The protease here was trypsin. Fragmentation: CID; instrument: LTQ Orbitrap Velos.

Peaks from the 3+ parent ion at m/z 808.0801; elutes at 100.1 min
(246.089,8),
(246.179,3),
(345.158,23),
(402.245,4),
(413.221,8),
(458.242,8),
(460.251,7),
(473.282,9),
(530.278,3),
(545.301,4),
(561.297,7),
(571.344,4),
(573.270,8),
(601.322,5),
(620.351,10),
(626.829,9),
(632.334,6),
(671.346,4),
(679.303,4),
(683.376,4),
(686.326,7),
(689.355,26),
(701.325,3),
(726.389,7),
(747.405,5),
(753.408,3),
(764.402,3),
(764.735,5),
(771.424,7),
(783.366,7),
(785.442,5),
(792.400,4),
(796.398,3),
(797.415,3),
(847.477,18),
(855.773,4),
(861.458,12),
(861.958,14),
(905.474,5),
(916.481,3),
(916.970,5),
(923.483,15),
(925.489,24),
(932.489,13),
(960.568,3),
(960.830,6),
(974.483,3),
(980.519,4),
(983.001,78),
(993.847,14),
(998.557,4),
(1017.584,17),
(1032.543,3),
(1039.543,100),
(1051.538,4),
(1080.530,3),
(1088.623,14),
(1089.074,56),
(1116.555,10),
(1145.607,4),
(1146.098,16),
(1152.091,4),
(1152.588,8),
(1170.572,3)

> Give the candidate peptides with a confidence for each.
MNVLDQVEQLYFKENPIDVK
Probability correct: 99%
Could also be: none close

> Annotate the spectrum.
b2 = 246.09, y2 = 246.18, b3 = 345.16, b4 = 458.24, y9++ = 545.30, y5 = 571.34, b5 = 573.27, y10++ = 626.83, y11++ = 683.38, b6 = 701.33, y18+++ = 726.39, y12++ = 747.41, y19+++ = 764.40, y19+++ isotope = 764.74, b7-NH3 = 783.37, b13-NH3++ = 796.40, y14++ = 861.46, y14++ isotope = 861.96, y15-H2O++ = 916.48, y15-NH3++ = 916.97, y15++ = 925.49, y16-NH3++ = 974.48, y16++ = 983.00, y17++ = 1039.54, b18-NH3++ = 1080.53, y18++ = 1089.07, y19++ = 1146.10, b10 = 1170.57